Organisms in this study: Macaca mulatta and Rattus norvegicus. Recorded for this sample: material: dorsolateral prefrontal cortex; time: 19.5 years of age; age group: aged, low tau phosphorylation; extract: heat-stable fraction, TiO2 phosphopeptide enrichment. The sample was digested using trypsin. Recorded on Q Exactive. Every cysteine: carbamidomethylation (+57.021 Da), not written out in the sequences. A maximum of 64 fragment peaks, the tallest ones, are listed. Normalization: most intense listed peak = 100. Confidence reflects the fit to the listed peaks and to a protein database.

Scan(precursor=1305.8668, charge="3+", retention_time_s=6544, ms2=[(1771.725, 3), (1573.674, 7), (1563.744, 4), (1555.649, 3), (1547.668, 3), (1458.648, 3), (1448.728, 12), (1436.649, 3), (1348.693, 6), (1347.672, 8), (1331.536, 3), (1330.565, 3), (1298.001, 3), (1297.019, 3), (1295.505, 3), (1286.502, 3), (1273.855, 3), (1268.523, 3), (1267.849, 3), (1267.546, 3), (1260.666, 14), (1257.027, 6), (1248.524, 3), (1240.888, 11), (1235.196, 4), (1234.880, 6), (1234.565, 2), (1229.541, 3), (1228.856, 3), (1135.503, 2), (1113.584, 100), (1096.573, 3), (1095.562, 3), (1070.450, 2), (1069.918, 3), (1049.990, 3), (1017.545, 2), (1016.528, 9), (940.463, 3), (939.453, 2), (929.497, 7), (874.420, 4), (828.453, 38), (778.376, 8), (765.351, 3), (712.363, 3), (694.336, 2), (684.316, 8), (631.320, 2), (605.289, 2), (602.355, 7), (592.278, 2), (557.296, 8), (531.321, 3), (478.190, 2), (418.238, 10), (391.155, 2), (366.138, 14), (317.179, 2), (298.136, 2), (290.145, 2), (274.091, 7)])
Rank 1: GFADSLEQTNHEKDSES(ph)S(ph)NDDTSFPSTPEAIKDR isolated at M+1 [unlikely] or GFADSLEQTNHEKDS(ph)ES(ph)SNDDTSFPSTPEAIKDR isolated at M+1 [unlikely] or GFADSLEQTNHEKDS(ph)ESS(ph)NDDTSFPSTPEAIKDR isolated at M+1 [unlikely] or GFADSLEQT(ph)N(deam)HEKDS(ph)ESSNDDTSFPSTPEAIKDR [unlikely]
Neutral mass: 3914.579 Da (M+1 peak)
Fragment annotation (top candidate): {"290.145": "y2 +DR", "418.238": "y3 +K", "531.321": "y4 +I", "602.355": "y5 +A", "828.453": "y7 +PE", "929.497": "y8 +T", "1016.528": "y9 +S", "1113.584": "y10 +P", "557.296": "y10^2", "1260.666": "y11 +F", "1347.672": "y12 +S", "1448.728": "y13 +T", "1563.744": "y14 +D", "391.155": "b4", "478.190": "b5 +S", "1095.562": "y10-H2O", "1096.573": "y10-NH3", "1555.649": "b14-NH3", "1771.725": "b16-NH3", "1069.918": "b19-H3PO4^2", "298.136": "int(PEA)"}